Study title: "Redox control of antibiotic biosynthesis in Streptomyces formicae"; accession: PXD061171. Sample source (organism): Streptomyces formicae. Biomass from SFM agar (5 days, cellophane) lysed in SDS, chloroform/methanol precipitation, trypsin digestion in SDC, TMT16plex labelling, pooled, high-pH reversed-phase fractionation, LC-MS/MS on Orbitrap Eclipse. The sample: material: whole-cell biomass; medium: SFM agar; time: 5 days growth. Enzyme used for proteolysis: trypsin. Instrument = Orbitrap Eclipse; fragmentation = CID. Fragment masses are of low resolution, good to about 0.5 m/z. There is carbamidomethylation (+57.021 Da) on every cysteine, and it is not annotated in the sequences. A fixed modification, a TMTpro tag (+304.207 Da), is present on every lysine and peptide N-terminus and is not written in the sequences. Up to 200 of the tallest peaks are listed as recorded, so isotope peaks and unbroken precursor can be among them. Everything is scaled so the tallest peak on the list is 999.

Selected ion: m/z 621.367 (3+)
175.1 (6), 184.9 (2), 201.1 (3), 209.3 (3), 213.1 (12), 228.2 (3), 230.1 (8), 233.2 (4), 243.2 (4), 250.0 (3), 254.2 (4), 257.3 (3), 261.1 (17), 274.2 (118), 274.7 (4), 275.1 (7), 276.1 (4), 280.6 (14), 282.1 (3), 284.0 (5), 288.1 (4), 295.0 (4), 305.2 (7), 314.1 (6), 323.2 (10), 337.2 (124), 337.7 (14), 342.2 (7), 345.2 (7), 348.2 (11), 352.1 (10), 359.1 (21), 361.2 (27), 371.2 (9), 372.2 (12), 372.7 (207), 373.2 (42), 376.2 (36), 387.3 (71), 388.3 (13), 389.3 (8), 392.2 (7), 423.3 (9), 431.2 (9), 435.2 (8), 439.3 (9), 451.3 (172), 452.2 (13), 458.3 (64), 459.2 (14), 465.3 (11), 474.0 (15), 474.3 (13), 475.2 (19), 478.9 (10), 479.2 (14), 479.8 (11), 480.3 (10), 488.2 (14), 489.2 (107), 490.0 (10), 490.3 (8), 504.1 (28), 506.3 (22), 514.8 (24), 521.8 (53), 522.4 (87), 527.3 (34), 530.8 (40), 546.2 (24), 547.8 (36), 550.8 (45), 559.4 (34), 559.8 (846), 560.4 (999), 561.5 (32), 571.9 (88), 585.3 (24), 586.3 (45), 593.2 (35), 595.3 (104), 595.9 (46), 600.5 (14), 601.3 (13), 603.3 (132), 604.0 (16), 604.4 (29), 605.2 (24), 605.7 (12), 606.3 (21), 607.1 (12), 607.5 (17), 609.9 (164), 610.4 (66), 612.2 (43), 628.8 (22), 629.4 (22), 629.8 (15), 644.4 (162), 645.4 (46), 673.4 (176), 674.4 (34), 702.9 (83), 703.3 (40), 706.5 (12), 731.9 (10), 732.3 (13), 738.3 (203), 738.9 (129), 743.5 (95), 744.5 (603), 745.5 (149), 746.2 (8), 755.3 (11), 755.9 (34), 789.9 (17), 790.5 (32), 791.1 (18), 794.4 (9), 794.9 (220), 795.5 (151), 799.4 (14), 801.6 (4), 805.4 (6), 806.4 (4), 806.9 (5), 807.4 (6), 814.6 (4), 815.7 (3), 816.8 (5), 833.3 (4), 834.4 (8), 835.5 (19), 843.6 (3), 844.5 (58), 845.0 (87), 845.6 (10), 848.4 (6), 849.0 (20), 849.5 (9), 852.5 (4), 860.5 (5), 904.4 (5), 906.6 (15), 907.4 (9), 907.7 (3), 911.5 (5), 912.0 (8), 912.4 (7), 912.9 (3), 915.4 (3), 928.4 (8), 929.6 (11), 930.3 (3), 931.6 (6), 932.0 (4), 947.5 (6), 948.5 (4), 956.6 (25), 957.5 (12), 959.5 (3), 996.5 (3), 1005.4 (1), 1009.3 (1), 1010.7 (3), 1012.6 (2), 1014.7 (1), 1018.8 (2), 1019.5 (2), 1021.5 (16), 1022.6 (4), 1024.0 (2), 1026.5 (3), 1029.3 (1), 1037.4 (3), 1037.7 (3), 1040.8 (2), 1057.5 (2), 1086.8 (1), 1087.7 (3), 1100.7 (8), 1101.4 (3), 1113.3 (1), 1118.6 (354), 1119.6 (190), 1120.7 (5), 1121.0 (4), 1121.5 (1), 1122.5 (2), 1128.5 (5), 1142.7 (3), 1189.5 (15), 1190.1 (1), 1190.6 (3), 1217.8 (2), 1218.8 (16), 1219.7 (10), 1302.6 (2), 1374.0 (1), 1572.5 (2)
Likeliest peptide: AIALAPDYVWALVR, 0.99
Formula: C83[13C]7H141N19[15N]2O21 | Explained intensity: 64% | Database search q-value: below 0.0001 | From protein: Uncharacterized protein (KY5_3497c, A0A291QAL7) | Protein's organism: Streptomyces formicae | Observed mass: 1861.079 Da | Residues the ladder does not order: A3-L4, P6-D7
Peaks accounted for: y2 = 274.2, y3 = 387.3, y4 = 458.3, y5 = 644.4, y6 = 743.5, y9 = 1118.6, y9^2 = 559.8, y10^2 = 595.3, b1 = 376.2, b2 = 489.2, b4 = 673.4, b4^2 = 337.2, b5 = 744.5, b7 = 956.6, b9^2 = 609.9, b10^2 = 702.9, b11^2 = 738.3, b12^2 = 794.9, b13^2 = 845.0, y9-H2O^2 = 550.8, y10-H2O^2 = 586.3, y6^2 or b5^2 = 372.7, b3 or b8^2 = 560.4, y3 13C = 388.3, y4 13C = 459.2, b4 13C = 674.4, b5 13C = 745.5, b7 13C = 957.5